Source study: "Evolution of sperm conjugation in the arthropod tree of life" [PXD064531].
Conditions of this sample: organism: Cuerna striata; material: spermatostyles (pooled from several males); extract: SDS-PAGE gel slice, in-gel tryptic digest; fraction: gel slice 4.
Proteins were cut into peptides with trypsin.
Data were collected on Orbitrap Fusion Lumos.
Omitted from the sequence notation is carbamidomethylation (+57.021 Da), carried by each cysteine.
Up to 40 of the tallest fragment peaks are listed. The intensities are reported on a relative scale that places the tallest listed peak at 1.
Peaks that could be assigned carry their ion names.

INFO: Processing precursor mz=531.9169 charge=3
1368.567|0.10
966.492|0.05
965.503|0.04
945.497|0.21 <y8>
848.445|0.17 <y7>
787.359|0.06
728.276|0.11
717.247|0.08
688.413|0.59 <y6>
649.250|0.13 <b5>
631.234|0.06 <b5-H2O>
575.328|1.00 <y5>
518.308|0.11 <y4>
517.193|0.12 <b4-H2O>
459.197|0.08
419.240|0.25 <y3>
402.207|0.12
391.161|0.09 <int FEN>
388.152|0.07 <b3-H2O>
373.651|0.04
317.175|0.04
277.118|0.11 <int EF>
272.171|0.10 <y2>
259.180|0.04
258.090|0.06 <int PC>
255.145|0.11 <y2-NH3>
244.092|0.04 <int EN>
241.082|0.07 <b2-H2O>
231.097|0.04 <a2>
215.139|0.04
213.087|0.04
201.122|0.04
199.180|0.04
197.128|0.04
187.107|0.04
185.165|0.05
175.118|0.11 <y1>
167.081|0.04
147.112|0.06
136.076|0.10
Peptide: EEFENPCLGVFPR (very high)
Modified residues: only the fixed ones
Calculated monoisotopic mass: 1592.7293 Da
Matched intensity: 73%
Bonds covered: 8 of 12
Protein: Uncharacterized protein (g.18630, A0A1B6FTU5)
Position in protein: 50-62
Residues whose order the peaks leave open: E1-N5